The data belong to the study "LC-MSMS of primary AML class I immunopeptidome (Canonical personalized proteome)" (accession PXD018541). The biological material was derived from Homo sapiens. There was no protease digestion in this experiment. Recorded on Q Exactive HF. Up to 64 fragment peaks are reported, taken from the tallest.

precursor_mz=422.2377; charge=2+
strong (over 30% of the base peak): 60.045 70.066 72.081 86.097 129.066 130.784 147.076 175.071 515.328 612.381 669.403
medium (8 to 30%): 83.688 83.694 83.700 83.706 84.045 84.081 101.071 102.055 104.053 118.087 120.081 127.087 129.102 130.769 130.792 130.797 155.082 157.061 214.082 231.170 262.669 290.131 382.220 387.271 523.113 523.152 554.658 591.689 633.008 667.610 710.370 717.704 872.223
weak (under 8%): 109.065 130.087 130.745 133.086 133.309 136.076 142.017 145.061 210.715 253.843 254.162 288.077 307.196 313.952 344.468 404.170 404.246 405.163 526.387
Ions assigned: 118.09 [y1], 231.17 [y2], 387.27 [y3], 515.33 [y4], 612.38 [y5], 669.40 [y6], 175.07 [b2], 157.06 [b2-H2O], 214.08 [b3-H2O], 60.05 [a1], 147.08 [a2], 127.09 [internal-GP-CO], 145.06 [internal-SG], 155.08 [internal-GP], 382.22 [internal-PQR], 70.07 [immonium P], 72.08 [immonium V], 84.05 [immonium Q-NH3], 86.10 [immonium L/I], 101.07 [immonium Q]
Shortlist:
#1 SSGPQRLV - confident
Molecular formula: C35H62N12O12 | Theoretical neutral mass: 842.4610 Da | Precursor error: -0.2 ppm | Matched intensity: 57% | Source protein: Vacuolar ATPase assembly protein VMA12 (VMA12, Q8N511) | Taxon: Homo sapiens